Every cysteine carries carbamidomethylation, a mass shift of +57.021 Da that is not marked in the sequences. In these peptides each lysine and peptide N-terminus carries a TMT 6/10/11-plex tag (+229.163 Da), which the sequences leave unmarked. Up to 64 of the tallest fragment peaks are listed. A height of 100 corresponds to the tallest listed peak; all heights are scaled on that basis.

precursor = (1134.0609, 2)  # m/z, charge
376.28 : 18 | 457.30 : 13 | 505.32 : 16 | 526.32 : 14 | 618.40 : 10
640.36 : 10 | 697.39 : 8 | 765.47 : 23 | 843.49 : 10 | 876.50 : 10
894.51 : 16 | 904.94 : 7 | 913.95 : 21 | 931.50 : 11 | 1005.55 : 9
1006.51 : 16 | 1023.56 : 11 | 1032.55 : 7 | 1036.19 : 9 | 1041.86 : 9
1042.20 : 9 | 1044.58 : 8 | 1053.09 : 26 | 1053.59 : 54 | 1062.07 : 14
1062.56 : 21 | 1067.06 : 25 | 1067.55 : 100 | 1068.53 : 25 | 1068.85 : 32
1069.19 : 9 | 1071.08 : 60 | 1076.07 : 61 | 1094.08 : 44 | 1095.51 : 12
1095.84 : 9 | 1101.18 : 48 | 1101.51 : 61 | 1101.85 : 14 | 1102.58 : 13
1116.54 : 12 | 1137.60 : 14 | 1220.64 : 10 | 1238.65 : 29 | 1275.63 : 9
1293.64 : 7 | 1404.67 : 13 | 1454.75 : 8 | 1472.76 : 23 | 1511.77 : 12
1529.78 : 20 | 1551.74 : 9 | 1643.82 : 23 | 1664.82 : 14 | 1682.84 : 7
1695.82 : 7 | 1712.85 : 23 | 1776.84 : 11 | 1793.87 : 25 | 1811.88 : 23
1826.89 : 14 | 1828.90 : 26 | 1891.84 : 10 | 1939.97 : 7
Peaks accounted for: 1238.65: y8 | 1793.87: b14-H3PO4 | 1643.82: y12 | 1712.85: y13-H3PO4 | 765.47: y4 | 1472.76: y10 | 913.95: y14-H3PO4++ | 1529.78: y11 | 376.28: y1 | 894.51: y5 | 505.32: y2 | 1826.89: y14-H3PO4 | 1137.60: y7 | 1664.82: b13-H3PO4 | 526.32: b3-H3PO4 | 457.30: b2 | 1404.67: b11-H3PO4 | 1511.77: y11-H2O | 1023.56: y6 | 931.50: b7-H3PO4 | 876.50: y5-H2O | 640.36: b4-H3PO4 | 618.40: y3 | 1220.64: y8-H2O | 1891.84: b14 | 1275.63: b10-H3PO4 | 1005.55: y6-H2O | 1551.74: b12-H3PO4 | 697.39: b5-H3PO4 | 1454.75: y10-H2O | 1032.55: b8-H3PO4
Candidate: INS(ph)NGPHTNEEFIEK
How sure: firm
Modifications: phosphorylation on S3
Elemental formula: C90[13C]8H154N23[15N]2O34P
Mass error: +1.6 ppm
Matched intensity: 36%
Backbone bonds with an ion: 12 of 14
Protein's organism: Plasmodium falciparum
Measured neutral mass: 2266.107 Da
Residues whose order the peaks leave open: I1-N2, P6-H7

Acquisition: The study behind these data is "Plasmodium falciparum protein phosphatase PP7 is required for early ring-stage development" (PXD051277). The material is from Plasmodium falciparum 3D7. The peptides result from digestion with trypsin. Peptides were fragmented with CID and the spectra were recorded on Orbitrap Eclipse.